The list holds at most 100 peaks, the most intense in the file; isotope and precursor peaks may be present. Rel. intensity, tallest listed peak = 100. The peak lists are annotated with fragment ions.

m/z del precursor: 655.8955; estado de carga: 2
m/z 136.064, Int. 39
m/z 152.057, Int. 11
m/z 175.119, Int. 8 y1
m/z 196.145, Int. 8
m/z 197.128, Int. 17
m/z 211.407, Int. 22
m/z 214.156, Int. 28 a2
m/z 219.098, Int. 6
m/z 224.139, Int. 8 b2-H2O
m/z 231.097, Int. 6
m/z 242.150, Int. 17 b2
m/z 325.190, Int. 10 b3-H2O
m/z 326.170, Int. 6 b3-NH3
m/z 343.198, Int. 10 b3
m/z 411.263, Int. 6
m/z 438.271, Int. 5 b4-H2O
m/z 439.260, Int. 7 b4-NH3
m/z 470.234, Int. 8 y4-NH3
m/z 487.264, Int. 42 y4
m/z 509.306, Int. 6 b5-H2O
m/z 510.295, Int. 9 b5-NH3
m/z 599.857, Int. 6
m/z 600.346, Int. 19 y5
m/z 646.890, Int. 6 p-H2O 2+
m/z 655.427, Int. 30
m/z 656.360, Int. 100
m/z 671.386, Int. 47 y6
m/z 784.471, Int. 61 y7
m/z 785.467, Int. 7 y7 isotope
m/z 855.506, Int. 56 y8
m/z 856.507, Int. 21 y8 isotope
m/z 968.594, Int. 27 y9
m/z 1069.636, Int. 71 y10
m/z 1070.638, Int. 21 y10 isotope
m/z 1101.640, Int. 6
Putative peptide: QLTLALALPQSR
Posterior probability: 99%
Theoretical neutral mass: 1309.7718 Da; Precursor error: +3.6 ppm; Explained intensity: 66%; Bond coverage: 8 of 11; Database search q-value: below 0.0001; Organism: Brucella abortus; Neutral mass: 1309.776 Da

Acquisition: Material from Brucella abortus was analysed. Recorded for this sample: strain: 104-M; material: cells. The peptides result from digestion with trypsin. Source instrument: Q Exactive.